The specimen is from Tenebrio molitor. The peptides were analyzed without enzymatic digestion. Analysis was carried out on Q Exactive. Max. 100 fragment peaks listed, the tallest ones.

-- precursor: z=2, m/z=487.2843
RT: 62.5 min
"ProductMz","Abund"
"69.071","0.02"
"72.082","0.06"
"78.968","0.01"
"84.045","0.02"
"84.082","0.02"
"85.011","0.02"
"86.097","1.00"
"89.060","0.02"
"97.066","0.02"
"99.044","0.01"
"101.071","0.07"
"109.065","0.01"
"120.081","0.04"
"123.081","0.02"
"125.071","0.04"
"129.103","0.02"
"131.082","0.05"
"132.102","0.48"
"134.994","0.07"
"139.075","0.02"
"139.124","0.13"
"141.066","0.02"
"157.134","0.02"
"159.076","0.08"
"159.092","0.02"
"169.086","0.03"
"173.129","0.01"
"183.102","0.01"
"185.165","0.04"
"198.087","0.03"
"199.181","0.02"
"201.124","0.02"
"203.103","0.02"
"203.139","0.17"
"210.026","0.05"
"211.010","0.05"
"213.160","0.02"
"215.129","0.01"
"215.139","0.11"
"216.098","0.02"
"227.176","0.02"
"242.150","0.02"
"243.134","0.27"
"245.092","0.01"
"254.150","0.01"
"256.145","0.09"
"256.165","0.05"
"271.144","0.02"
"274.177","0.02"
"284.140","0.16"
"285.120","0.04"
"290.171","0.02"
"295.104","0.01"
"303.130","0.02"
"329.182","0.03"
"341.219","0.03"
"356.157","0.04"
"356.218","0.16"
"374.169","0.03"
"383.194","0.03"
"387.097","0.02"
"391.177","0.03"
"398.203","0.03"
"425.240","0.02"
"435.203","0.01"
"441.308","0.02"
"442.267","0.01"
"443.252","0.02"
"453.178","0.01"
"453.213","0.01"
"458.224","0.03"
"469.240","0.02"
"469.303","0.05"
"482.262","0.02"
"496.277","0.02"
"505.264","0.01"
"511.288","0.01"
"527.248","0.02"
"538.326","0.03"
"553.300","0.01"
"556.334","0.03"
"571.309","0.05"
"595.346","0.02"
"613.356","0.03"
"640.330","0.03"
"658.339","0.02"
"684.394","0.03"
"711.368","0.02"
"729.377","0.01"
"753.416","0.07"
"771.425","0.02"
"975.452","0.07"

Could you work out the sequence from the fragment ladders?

The neutral mass is 972.554 Da for the 2+ precursor at m/z 487.2843.

y series, reading in from the C-terminus, initial value water plus a proton (19.018):
y1 132.102: +113.084 = L/I
y2 203.139: +71.037 = A
y3 290.171: +87.032 = S
y 505.264: +215.093 = a gap that fits N + T, or Q + S (order open)
Step from the final y ion to the whole peptide (MH+): 468.30 = a gap (residues unknown)

b ions: N-terminus first, starting mass one proton (1.007):
b2 243.134: +242.127 = a gap that fits E + L/I, or K + N (order open)
b3 356.218: +113.084 = L/I
b4 469.303: +113.085 = L/I
b5 556.334: +87.031 = S
b6 613.356: +57.022 = G
b7 684.394: +71.038 = A
b8 771.425: +87.031 = S
The gap from the last b ion to the whole peptide (MH+, less water) is 184.13, which corresponds to a gap that fits A + L/I (order open)

From these steps alone: {242.127}LLSGASAL. Mass does not tell L from I, so L stands for either.

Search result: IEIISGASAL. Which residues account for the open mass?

242.127 Da is IE, whose residues add up to 242.127.
The peptide's calculated mass is 972.549 Da.

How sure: very strong
Peak labels:
m/z 84.05: immonium E-H2O
m/z 86.10: immonium L/I
m/z 131.08: int. AS-CO
m/z 132.10: y_1
m/z 141.07: int. AS-H2O
m/z 159.08: int. AS
m/z 173.13: int. IS-CO
m/z 198.09: int. SGA-H2O
m/z 199.18: int. II-CO
m/z 201.12: int. IS
m/z 203.14: y_2
m/z 215.14: a_2
m/z 216.10: int. SGA
m/z 227.18: int. II
m/z 243.13: b_2
m/z 290.17: y_3
m/z 303.13: int. SGAS
m/z 329.18: int. ISGA
m/z 356.22: b_3
m/z 441.31: a_4
m/z 443.25: int. EIIS
m/z 469.30: b_4
m/z 505.26: y_6
m/z 538.33: b_5-H2O
m/z 556.33: b_5
m/z 595.35: b_6-H2O
m/z 613.36: b_6
m/z 684.39: b_7
m/z 753.42: b_8-H2O
m/z 771.43: b_8